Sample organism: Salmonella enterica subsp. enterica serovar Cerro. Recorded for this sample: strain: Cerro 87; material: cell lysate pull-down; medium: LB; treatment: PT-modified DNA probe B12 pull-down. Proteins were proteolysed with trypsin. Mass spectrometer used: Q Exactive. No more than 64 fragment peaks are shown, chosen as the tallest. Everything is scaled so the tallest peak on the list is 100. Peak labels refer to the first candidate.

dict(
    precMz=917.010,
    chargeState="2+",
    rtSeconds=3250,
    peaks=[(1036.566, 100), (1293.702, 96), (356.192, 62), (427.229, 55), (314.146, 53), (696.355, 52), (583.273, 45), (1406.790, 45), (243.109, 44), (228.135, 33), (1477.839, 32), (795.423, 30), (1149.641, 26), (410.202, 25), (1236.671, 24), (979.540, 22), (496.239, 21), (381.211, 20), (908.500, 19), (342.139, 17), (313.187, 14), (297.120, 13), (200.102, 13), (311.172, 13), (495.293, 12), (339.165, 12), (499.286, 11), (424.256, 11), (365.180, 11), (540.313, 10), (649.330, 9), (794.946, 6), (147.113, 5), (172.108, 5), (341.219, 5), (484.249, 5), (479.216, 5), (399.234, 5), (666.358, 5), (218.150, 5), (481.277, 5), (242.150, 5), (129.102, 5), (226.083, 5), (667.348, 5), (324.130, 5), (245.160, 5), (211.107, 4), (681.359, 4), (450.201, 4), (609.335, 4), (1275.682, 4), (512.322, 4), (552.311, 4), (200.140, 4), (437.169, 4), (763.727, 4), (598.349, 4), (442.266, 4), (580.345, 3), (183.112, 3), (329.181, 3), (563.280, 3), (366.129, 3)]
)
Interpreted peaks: 1036.566 is y10 | 1293.702 is y13 | 356.192 is b3 | 427.229 is b4 | 314.146 is internal NQA | 696.355 is y6 | 583.273 is y5 | 1406.790 is y14 | 243.109 is internal NQ | 228.135 is b2 | 1477.839 is y15 | 795.423 is y7 | 1149.641 is y11 | 410.202 is b4-NH3 | 1236.671 is y12 | 979.540 is y9 | 496.239 is y4 | 381.211 is y3 | 908.500 is y8 | 313.187 is internal QAL | 200.102 is internal QA | 339.165 is b3-NH3 | 540.313 is b5 | 147.113 is y1 | 172.108 is internal QA-CO | 341.219 is internal GALV | 479.216 is y4-NH3 | 399.234 is a4 | 666.358 is b7-H2O | 218.150 is y2 | 481.277 is y9-H2O 2+ | 242.150 is internal ALG | 129.102 is y1-H2O | 667.348 is b7-NH3 | 211.107 is b2-NH3 | 1275.682 is y13-H2O | 200.140 is a2 | 437.169 is internal SDYA | 329.181 is internal ALGS | 366.129 is internal SDY
ID: INQALGSIGALVLSDYAK
ID confidence: secure, 99%
Modified residues: none; Elemental formula: C82H137N21O26; Intensity explained: 85%; Bonds covered: 16 of 17; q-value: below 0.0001